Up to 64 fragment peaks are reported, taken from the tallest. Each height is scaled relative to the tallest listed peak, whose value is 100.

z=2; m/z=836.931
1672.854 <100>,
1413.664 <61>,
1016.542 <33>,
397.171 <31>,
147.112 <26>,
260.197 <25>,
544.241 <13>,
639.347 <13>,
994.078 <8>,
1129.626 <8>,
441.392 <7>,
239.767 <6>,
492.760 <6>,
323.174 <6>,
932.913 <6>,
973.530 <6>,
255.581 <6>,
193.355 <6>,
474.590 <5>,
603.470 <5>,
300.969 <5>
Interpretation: (-17.03)-QIGDFLAAVRDEDLK
Assignment confidence: 90%
Modified residues: cyclisation to pyroglutamate on the N-terminus
Theoretical neutral mass: 1671.8468 Da
Explained intensity: 78%
Bond coverage: 5 of 14
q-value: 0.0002
Source protein: Cullin-associated NEDD8-dissociated protein 1 (cand-1, G5ED41)
Protein's organism: Caenorhabditis elegans
Stretches of unproven order: Q1-D4, A7-D13
Fragment annotation: 1672.854 p, 1413.664 b13, 1016.542 y9, 397.171 b4, 147.112 y1, 260.197 y2, 544.241 b5, 1129.626 y10

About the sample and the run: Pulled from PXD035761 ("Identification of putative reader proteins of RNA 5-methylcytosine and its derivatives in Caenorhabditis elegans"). Sample: Caenorhabditis elegans. RNA pulldown study to find proteins that read 5-methylcytosine (m5C) and its oxidised derivatives (hm5C, hm5Cm, f5C) in C. elegans. Biotinylated RNA baits carrying modified cytosines in single-strand, double-strand and loop contexts were incubated with whole-worm lysates from gravid adults, with beads-only and unmodified-C baits as controls, in biological triplicate. The proteins underwent trypsin digestion. Acquisition instrument: Q Exactive. Where isotope peaks gave a fragment's charge, it was converted to its singly charged m/z.